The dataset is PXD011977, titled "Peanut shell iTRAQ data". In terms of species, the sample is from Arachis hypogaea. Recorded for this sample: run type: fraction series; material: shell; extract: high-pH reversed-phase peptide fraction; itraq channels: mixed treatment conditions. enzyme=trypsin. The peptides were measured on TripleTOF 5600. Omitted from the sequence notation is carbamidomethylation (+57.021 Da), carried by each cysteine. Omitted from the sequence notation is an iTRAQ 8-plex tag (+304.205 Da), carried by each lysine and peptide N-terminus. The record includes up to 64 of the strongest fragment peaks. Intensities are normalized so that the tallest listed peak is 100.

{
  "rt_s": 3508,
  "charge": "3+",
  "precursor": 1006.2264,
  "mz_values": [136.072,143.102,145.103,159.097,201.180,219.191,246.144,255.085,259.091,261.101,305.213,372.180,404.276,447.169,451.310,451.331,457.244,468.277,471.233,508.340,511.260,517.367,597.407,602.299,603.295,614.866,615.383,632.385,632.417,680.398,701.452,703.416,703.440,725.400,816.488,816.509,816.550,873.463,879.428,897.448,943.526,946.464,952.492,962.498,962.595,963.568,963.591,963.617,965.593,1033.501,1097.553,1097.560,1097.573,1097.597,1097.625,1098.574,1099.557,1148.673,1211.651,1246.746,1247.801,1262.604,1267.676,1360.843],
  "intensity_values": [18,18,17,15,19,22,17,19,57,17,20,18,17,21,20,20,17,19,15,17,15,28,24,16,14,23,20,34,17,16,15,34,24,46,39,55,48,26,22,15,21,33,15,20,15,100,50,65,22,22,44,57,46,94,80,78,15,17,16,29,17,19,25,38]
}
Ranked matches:
1. VLDALFPSVLGGTCAIPGAFGCGK isolated at M+1, probability 0.90
Monoisotopic mass: 3014.6183 Da; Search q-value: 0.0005; Species: Arachis hypogaea; Order not fixed by the main ion series: P7-V9, L10-I16, P17-F20, G21-C22
Interpreted peaks:
  1098.574 y8 isotope
  816.509 b5
  963.591 b6
  1097.573 y8
  725.400 y4
  632.385 b3
  1246.746 b9
  517.367 b2
  703.440 b4
  451.310 y1
  305.213 tag ion
  404.276 b1
  508.340 y2